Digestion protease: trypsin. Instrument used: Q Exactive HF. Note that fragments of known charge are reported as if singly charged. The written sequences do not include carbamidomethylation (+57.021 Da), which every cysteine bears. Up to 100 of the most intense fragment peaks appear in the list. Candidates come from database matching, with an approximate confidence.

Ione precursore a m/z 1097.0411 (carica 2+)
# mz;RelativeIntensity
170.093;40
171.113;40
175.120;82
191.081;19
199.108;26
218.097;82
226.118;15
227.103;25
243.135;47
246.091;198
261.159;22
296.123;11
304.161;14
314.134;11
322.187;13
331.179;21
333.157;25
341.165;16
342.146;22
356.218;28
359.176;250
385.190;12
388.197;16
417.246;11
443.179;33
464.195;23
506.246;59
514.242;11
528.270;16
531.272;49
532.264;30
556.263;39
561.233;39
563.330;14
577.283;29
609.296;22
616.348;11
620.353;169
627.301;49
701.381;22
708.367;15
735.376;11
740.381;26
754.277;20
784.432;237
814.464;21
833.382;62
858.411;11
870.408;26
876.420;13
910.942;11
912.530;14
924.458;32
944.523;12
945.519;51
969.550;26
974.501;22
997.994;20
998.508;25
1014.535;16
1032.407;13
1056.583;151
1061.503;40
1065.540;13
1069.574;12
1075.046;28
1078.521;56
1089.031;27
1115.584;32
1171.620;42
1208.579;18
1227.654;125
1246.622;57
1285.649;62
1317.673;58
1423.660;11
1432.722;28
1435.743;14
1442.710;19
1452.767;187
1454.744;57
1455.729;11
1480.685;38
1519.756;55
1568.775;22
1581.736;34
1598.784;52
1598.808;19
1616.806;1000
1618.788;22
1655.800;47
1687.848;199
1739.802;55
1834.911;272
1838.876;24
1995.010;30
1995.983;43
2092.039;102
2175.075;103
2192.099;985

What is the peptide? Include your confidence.
NMIFAPSFNDSGKPAAQLER - almost certain

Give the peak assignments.
m/z 175.12: y1
m/z 304.16: y2
m/z 417.25: y3
m/z 616.35: y5
m/z 784.43: y7
m/z 912.53: y8
m/z 969.55: y9
m/z 1056.58: y10
m/z 1171.62: y11
m/z 1285.65: y12
m/z 1432.72: y13
m/z 1519.76: y14
m/z 1616.81: y15
m/z 1687.85: y16
m/z 1834.91: y17
m/z 974.50: y18++
m/z 246.09: b2
m/z 359.18: b3
m/z 506.25: b4
m/z 577.28: b5
m/z 1598.78: y15-H2O
m/z 341.17: b3-H2O
m/z 342.15: b3-NH3
m/z 218.10: a2
m/z 331.18: a3
m/z 243.14: int LE
m/z 261.16: int IF
m/z 561.23: int PSFND

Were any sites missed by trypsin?
No missed sites.

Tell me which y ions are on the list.
y1, y2, y3, y5, y7, y8, y9, y10, y11, y12, y13, y14, y15, y16, y17 and y18.